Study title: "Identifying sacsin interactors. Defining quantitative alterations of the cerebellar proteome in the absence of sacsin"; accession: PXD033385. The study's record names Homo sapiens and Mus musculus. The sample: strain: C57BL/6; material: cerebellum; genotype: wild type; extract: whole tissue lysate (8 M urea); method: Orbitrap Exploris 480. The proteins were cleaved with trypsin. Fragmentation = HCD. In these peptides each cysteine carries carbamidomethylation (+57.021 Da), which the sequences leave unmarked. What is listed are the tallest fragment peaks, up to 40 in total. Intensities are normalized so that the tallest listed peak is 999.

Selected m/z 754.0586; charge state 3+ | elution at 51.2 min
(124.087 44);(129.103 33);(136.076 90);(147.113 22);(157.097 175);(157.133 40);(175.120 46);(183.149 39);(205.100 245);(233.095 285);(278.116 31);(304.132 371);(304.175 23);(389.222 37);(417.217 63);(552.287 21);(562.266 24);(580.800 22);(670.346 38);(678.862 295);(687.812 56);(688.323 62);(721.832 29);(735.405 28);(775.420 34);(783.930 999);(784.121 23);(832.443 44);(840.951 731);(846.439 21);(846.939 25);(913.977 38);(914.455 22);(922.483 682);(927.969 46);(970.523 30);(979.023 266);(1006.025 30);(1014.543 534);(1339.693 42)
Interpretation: TMALYNPIPVRQNCLTVNR [99%]
Modified residues: only the fixed ones; Chemical formula: C97H162N30O28S2; Monoisotopic mass: 2259.1616 Da; Precursor error: -3.4 ppm; Cleavages seen: 9 of 18; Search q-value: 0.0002; Observed mass: 2259.154 Da; Residues the ladder does not order: T1-M2, P9-V10, R11-N18
Peak annotations:
136.076,Y immonium
175.120,y1
205.100,a2
233.095,b2
304.132,b3
389.222,a4
417.217,b4
562.266,b5-H2O
580.800,y9^2
670.346,y11-NH3^2
678.862,y11^2
735.405,y12^2
775.420,y13-NH3^2
783.930,y13^2
832.443,y14-NH3^2
840.951,y14^2
913.977,y15-NH3^2
922.483,y15^2
927.969,b16-H2O^2
979.023,y16^2
1006.025,y17-NH3^2
1014.543,y17^2
1339.693,y11-NH3